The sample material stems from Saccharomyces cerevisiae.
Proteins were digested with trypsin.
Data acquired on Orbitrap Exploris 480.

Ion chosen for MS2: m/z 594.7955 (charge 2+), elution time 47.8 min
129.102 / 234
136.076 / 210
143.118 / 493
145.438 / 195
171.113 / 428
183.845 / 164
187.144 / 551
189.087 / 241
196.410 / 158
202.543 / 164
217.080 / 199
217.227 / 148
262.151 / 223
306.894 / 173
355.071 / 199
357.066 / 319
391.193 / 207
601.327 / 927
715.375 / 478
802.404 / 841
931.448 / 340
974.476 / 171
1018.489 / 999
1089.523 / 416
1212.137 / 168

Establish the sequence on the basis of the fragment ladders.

Precursor at m/z 594.7955 and 2+, hence neutral mass 1187.576 Da.

y series read C-terminus first; origin at water plus a proton (19.018):
y2 262.151: +243.133 = maybe D + K, or R + S; order not shown
y3 391.193: +129.042 = E
y5 601.327: +210.134 = maybe L/I + P; order not shown
y6 715.375: +114.048 = N
y7 802.404: +87.029 = S
y8 931.448: +129.044 = E
y9 1018.489: +87.041 = S
y10 1089.523: +71.034 = A
How far from the last y ion to MH+? 99.06 = V

Reading, N- to C-terminus: VASESN(210.134 Da)E(243.133 Da) (unresolved stretches are given as masses).

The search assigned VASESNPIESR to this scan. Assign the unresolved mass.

PI weighs 210.137, for the gap of 210.134.
SR weighs 243.133, for the gap of 243.133.
The peptide's calculated mass is 1187.578 Da.

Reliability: confident
Peak identities: y2 at 262.151, y3 at 391.193, y5 at 601.327, y6 at 715.375, y7 at 802.404, y8 at 931.448, y9 at 1018.489, y10 at 1089.523, b2 at 171.113, a2 at 143.118